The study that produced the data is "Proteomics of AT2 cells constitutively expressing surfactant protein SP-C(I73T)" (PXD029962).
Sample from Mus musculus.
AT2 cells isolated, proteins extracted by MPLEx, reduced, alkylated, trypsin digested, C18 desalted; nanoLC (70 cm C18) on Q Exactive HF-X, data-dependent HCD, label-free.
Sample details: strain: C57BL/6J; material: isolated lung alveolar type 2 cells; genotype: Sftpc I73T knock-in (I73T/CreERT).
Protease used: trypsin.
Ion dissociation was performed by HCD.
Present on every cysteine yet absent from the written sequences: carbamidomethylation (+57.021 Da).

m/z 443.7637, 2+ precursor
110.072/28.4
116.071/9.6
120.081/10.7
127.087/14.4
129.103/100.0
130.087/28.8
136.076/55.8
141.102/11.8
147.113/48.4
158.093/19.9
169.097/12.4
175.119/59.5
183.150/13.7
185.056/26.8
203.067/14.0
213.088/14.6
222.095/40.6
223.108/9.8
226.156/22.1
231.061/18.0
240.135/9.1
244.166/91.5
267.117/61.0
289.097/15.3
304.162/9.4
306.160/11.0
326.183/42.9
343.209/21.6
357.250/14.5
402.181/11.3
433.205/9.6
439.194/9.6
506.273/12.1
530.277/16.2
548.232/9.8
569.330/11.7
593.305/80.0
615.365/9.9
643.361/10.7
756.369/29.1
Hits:
1. MLRELPK: 35%
2. QCKLLPK: 25%
More than one sequence is compatible with the scan.
Observed mass: 885.513 Da
Marked peaks (best match): 147.113: y1, 244.166: y2, 357.250: y3, 530.277: b4, 643.361: b5, 129.103: y1-H2O, 130.087: y1-NH3, 226.156: y2-H2O, 615.365: a5
Looks chimeric with: MYSYPAR, charge 2, m/z 444.21; its peaks: 175.119: y1, 343.209: y3, 506.273: y4, 593.305: y5, 756.369: y6